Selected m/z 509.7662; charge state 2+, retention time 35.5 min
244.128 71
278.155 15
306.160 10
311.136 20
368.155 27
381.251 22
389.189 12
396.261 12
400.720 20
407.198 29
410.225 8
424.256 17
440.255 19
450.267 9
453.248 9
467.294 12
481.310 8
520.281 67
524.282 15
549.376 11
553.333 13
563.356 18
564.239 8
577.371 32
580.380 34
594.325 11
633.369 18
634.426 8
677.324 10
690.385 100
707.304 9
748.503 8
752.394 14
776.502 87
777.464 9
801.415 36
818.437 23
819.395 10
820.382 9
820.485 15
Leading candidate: EAQGLLEMK
Confidence in the match: very strong, 99%
Mods: none
Elemental formula: C43H75N11O15S
Monoisotopic mass: 1017.5165 Da
Error: +1.3 ppm
Bond coverage: 6 of 8
Protein: Transcription elongation factor GreA (greA, A0A5C6KY79)
Location: 51-59
Measured neutral mass: 1017.518 Da
Stretches of unproven order: E1-A2, M8-K9
Fragment matches:
| m/z | ion |
|---|---|
| 278.155 | y2 |
| 407.198 | y3 |
| 520.281 | y4 |
| 633.369 | y5 |
| 690.385 | y6 |
| 818.437 | y7 |
| 389.189 | y3-H2O |
| 801.415 | y7-NH3 |
| 400.720 | y7-H2O²⁺ |
| 311.136 | b3-H2O |
| 368.155 | b4-H2O |
| 594.325 | b6-H2O |

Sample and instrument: Species of origin: Phocaeicola dorei CL02T00C15. Sample details: strain: CL02T00C15; medium: SAB+ broth. Proteolytic enzyme: trypsin. Instrument of acquisition: timsTOF Pro.